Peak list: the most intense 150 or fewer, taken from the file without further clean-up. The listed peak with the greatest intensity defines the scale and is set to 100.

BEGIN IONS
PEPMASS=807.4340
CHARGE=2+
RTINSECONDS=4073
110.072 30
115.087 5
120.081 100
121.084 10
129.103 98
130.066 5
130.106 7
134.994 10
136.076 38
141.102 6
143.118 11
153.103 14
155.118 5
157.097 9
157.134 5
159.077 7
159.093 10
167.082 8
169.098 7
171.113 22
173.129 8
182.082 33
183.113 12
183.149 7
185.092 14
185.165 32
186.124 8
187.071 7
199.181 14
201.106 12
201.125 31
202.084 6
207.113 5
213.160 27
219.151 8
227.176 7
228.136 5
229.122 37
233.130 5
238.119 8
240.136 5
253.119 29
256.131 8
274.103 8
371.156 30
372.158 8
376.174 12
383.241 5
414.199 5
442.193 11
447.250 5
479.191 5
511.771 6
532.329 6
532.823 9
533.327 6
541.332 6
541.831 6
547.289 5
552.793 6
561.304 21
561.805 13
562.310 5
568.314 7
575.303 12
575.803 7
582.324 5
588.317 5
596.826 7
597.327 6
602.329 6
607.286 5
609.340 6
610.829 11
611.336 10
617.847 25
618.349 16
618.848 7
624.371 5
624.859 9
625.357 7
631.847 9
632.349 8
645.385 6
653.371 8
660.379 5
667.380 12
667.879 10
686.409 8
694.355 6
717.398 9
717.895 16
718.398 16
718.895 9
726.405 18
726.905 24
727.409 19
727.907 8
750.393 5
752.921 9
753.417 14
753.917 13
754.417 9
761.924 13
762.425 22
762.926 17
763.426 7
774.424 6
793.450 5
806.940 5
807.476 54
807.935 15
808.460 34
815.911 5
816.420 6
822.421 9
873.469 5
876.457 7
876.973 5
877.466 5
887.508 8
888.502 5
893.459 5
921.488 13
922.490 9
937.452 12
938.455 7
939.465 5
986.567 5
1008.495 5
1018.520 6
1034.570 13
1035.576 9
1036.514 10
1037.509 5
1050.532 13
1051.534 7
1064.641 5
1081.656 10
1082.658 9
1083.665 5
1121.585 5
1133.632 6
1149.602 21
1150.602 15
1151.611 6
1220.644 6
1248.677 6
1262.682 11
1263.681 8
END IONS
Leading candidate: LDFCKSKDIVLVAY (prob. 0.99)
Modified residues: none
Calculated monoisotopic mass: 1612.8535 Da
Mass error: -0.0 ppm
Intensity explained: 24%
Backbone bonds with an ion: 9 of 13
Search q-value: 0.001
Precursor neutral mass: 1612.853 Da
Stretches of unproven order: L1-D2, F3-K5, S6-K7
Matched peaks: [(120.081, "immonium F"), (136.076, "immonium Y"), (229.122, "b2"), (182.082, "y1"), (201.125, "a2"), (253.119, "y2"), (1149.602, "b10"), (1150.602, "b10 iso1"), (1050.532, "b9"), (937.452, "b8"), (575.303, "b10++"), (1262.682, "b11"), (121.084, "immonium F iso1"), (631.847, "b11++"), (822.421, "b7"), (1263.681, "b11 iso1"), (632.349, "b11++ iso1"), (1051.534, "b9 iso1"), (575.803, "b10++ iso1"), (938.455, "b8 iso1"), (1151.611, "b10 iso2"), (939.465, "b8 iso2"), (607.286, "b5")]

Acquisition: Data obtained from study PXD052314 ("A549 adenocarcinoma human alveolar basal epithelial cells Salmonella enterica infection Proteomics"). The study covers Escherichia coli and Homo sapiens. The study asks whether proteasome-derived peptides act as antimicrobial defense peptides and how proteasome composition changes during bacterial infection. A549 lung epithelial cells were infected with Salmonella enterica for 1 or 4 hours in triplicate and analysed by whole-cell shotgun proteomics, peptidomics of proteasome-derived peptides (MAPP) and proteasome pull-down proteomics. Sample details: strain: A549; material: cells. The experiment did not involve protease digestion of the sample. Instrument: Orbitrap Exploris 480 (fragmentation by HCD).